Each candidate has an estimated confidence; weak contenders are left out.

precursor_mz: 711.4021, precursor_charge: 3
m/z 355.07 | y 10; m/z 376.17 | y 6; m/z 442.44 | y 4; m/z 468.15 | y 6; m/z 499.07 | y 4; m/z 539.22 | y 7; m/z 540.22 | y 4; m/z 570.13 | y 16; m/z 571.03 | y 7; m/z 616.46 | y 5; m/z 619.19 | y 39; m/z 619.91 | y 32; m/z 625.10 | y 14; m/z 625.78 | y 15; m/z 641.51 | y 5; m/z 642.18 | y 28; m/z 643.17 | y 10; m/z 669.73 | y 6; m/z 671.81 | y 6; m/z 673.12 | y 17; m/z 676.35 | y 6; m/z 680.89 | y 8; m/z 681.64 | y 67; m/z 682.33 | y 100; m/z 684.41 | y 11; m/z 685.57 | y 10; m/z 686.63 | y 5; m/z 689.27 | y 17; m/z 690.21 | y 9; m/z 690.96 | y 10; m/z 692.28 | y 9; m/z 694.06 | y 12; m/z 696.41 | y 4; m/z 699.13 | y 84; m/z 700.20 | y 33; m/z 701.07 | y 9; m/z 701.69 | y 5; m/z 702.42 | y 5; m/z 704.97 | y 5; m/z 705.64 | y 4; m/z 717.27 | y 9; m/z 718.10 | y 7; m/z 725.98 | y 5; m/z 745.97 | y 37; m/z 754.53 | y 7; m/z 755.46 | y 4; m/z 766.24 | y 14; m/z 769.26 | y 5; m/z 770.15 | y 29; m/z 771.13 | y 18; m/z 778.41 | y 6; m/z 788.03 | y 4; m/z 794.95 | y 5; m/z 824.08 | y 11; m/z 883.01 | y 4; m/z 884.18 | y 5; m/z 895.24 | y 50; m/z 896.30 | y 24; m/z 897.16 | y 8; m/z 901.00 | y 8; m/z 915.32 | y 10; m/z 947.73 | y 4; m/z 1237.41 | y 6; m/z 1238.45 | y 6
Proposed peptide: (tmt)-VVAAPVEPEQLAGPELQR
Estimated confidence: 0.99
Molecular formula: C92[13C]4H159N24[15N]O29; Precursor error: +0.2 ppm; Bonds covered: 9 of 17; Neutral mass: 2131.184 Da; Order not fixed by the main ion series: V1-A3, P5-V6, P8-Q10, P14-L16, Q17-R18
Fragment assignments:
- 499.07: b3+
- 570.13: b4+
- 571.03: b4+ isotope
- 619.19: y11++
- 625.78: b10++
- 642.18: y5+
- 643.17: y5+ isotope
- 673.12: b11-H2O++ or b11-NH3++
- 682.33: b11++
- 699.13: y6+
- 700.20: y6+ isotope
- 717.27: b12++
- 745.97: b13++
- 766.24: b6+
- 770.15: y7+
- 771.13: y7+ isotope
- 895.24: b7+
- 896.30: b7+ isotope
- 915.32: b16++
- 1237.41: y11+
- 1238.45: y11+ isotope

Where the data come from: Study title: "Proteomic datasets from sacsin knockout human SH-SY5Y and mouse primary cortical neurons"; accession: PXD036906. Taxon: Mus musculus. The enzyme used for digestion was trypsin. Precursor fragmentation: CID. Fragment m/z values are accurate only to about 0.5.